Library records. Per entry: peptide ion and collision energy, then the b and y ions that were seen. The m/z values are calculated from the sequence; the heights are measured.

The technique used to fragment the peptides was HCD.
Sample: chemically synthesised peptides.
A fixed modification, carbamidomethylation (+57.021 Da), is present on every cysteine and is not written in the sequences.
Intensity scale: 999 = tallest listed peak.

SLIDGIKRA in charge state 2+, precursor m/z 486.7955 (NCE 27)
201.123=629 b_2
246.156=50 y_2
272.682=50 y_5^2
314.207=90 b_3
330.195=150 y_6^2
374.251=90 y_3
386.737=999 y_7^2
429.234=80 b_4
442.272=60 b_8^2
443.279=150 y_8^2
486.256=30 b_5
544.357=390 y_5
659.383=679 y_6
772.468=470 y_7

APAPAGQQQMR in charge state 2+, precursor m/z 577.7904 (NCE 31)
169.097=420 b_2
175.119=40 y_1
240.134=170 b_3
306.159=20 y_2
337.187=20 b_4
408.224=20 b_5
409.701=10 y_7^2
434.218=30 y_3
458.227=999 y_8^2
493.745=120 y_9^2
542.272=120 y_10^2
562.277=50 y_4
690.335=30 y_5
747.357=230 y_6
818.394=210 y_7
915.447=639 y_8
986.484=300 y_9
1083.536=20 y_10

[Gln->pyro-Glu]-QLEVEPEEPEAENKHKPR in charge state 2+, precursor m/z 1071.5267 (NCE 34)
175.119=70 y_1
225.123=170 b_2
272.172=450 y_2
354.166=659 b_3
400.267=230 y_3
453.234=340 b_4
537.326=240 y_4
554.797=20 y_9^2
582.277=70 b_5
603.323=390 y_10^2
665.421=70 y_5
667.844=110 y_11^2
732.365=40 y_12^2
779.464=180 y_6
780.892=769 y_13^2
845.413=50 y_14^2
894.947=30 y_15^2
908.506=80 y_7
979.543=200 y_8
1108.586=50 y_9
1205.639=999 y_10
1334.681=150 y_11
1463.724=70 y_12
1560.776=709 y_13
1689.819=80 y_14
1870.882=20 b_16

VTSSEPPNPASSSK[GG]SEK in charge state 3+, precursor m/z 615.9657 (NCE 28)
201.123=140 b_2
363.187=20 y_3
504.230=40 b_5
517.759=170 y_9^2
601.283=20 b_6
605.325=10 y_4
623.307=30 y_11^2
671.833=999 y_12^2
692.357=20 y_5
736.355=20 y_13^2
779.389=60 y_6
779.871=30 y_14^2
812.378=110 b_8
823.387=170 y_15^2
866.421=220 y_7
873.911=40 y_16^2
937.458=30 y_8
1034.511=120 y_9
1148.554=10 y_10
1245.607=30 y_11
1342.660=20 y_12